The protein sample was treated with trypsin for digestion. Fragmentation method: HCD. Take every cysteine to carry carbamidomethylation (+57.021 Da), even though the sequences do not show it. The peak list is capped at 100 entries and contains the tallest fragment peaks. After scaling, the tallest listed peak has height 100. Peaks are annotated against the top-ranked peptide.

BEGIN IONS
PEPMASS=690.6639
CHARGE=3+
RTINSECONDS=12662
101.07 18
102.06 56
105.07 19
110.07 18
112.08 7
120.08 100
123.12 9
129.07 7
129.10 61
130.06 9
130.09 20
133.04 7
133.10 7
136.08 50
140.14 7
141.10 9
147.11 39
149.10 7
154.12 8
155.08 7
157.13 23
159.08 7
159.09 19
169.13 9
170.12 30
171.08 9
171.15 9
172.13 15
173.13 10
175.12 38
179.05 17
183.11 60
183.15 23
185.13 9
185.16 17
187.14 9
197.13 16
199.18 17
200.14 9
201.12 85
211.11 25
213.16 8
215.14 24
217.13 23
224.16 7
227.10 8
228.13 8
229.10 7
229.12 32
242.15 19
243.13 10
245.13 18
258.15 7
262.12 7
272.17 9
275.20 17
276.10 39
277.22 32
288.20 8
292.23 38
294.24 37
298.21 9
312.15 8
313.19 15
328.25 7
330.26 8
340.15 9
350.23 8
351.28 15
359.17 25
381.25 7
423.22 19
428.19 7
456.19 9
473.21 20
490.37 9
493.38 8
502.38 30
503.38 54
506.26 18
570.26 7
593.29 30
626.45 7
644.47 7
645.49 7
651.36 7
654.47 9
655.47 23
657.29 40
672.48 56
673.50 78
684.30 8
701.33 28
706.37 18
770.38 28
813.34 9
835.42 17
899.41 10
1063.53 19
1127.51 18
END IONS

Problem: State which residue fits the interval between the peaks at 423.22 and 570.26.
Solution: Observed 147.04, residue mass 147.04, matched to methionine (M) with oxidation.

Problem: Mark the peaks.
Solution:
102.06,a1
120.08,imm(F)
129.10,y1-H2O
130.09,y1-NH3
147.11,y1
201.12,a2
211.11,b2-H2O
229.12,b2
258.15,y2-H2O
340.15,b3-H2O
359.17,int PFN
423.22,y3
473.21,int PFNN
506.26,y4-CH4SO
570.26,y4
593.29,y5-CH4SO
657.29,y5
701.33,int PFNNID
706.37,y6-CH4SO
770.38,y6
813.34,b7-NH3
835.42,y7-CH4SO
899.41,y7
1063.53,y9-CH4SO
1127.51,y9

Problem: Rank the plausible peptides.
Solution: EVEPFNNIDIEISM[Oxidation]FEK - near certain